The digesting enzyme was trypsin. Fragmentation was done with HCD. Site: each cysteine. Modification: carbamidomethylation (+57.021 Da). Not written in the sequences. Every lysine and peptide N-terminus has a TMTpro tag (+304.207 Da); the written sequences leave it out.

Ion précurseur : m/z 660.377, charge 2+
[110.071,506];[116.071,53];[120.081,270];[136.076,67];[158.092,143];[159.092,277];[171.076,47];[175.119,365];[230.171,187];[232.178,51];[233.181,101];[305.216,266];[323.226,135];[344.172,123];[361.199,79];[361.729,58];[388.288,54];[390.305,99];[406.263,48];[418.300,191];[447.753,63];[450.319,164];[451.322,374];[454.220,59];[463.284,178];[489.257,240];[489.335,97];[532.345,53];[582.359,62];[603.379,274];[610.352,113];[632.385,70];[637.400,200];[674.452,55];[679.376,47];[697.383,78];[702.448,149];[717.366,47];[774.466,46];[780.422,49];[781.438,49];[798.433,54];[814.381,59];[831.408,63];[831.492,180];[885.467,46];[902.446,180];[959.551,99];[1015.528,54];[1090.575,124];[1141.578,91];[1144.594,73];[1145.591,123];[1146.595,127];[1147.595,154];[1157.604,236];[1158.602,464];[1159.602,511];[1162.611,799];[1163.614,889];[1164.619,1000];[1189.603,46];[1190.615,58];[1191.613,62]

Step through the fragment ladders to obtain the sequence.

The neutral mass of the precursor (m/z 660.377, 2+) is 1318.739 Da.

Series: y; read from: C-terminus; start: water plus a proton (19.018):
y1 175.119: +156.101 = R
y2 361.199: +186.080 = W
y3 489.257: +128.058 = Q
y5 717.366: +228.109 = possibly D + L/I, or E + V, or M + P (order not shown)
y6 831.408: +114.042 = N
y7 902.446: +71.038 = A
Remaining mass between the last y ion and MH+: 417.30 = L/I with the terminal +304.21

With a proton (1.007) as the starting point, the b ladder from the N-terminus reads:
b1 418.300: +417.293 = L/I with the terminal +304.21
b2 489.335: +71.035 = A
b3 603.379: +114.044 = N
b4 702.448: +99.069 = V
b5 831.492: +129.044 = E
b6 959.551: +128.059 = Q
How far from the last b ion to MH+ minus water? 342.19 = possibly R + W (order not shown)

Answer: the peptide is LANVEQWR, with calculated mass 1318.732 Da. Caveat: nothing in these steps tells L from I.

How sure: 99%
Assignments: y1-NH3 at 158.092 | immonium W at 159.092 | y1 at 175.119 | whole tag at 305.216 | y2-NH3 at 344.172 | y2 at 361.199 | a1 at 390.305 | b1 at 418.300 | y3 at 489.257 | b2 at 489.335 | b3 at 603.379 | a4 at 674.452 | b4 at 702.448 | y5 at 717.366 | y6-NH3 at 814.381 | y6 at 831.408 | b5 at 831.492 | y7 at 902.446 | b6 at 959.551